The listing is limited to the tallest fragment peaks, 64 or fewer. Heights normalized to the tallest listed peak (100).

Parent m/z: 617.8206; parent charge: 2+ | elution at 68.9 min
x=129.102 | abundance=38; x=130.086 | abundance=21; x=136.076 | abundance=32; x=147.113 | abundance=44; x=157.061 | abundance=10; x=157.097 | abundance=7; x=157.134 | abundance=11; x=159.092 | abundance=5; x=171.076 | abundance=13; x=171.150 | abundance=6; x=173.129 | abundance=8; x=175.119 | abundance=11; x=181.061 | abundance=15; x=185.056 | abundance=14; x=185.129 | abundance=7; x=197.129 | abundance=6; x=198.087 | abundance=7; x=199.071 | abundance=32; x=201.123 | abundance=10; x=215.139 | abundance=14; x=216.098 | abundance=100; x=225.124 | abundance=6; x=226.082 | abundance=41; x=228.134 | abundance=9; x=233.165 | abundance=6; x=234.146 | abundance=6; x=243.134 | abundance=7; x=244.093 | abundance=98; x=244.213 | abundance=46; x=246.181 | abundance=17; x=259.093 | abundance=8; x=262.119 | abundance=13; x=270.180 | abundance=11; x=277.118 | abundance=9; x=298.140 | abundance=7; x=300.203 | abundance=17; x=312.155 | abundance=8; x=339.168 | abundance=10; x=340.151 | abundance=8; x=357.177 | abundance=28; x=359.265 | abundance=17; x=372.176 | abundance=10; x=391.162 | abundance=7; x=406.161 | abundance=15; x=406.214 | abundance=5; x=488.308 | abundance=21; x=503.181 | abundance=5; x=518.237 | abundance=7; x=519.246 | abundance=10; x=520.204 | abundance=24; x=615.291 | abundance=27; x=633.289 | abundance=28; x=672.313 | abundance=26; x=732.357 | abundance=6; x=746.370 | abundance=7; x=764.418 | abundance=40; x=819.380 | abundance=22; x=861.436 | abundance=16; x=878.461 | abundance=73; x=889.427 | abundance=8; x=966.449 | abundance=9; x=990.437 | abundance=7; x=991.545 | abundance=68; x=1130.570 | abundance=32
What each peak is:
y1 +K 147.113
y2 +V 246.181
y3 +L 359.265
y4 +E 488.308
y6 +FE 764.418
y7 +N 878.461
y8 +L 991.545
b2 +NE 244.093
b3 +L 357.177
y1-H2O 129.102
y1-NH3 130.086
y7-NH3 861.436
b2-H2O 226.082
b3-H2O 339.168
b3-NH3 340.151
a2 216.098
EL-CO internal 215.139
EL-H2O internal 225.124
LN internal 228.134
EL internal 243.134
EE internal 259.093
NF internal 262.119
FE internal 277.118
EEL internal 372.176
NFE internal 391.162
FEE internal 406.161
FEEL internal 519.246
NFEE internal 520.204
Candidate sequences:
1. NELNFEELVK [secure]
PTMs: none | Chemical formula: C55H87N13O19 | Theoretical neutral mass: 1233.6241 Da | Precursor error: +2.0 ppm | Share of listed intensity explained: 61% | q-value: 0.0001 | Order not fixed by the main ion series: N1-E2, F5-E6
Likely co-fragmented peptide: GVLFFGPPGC[Carbamidomethyl]GK (2+, m/z 618.32): b2 157.097, b3 270.180, y5 518.237, y6 615.291, y7 672.313, y8 819.380, y9 966.449

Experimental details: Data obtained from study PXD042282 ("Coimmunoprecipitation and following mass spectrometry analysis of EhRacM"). This sample is of Entamoeba histolytica HM-1:IMSS origin. DSP crosslinking, anti-HA agarose immunoprecipitation, HA-peptide elution; SP3 cleanup, reduction/alkylation, on-bead trypsin digestion; nanoLC C18 reverse-phase, Orbitrap Fusion Lumos DDA with HCD; Mascot/Scaffold search. Sample conditions: strain: HM-1:IMSS; material: trophozoites; genotype: HA-EhRacM overexpression; treatment: DSP crosslinking; medium: BIS medium; extract: anti-HA co-immunoprecipitation eluate. Digestion was done with trypsin. Instrument: Orbitrap Fusion Lumos.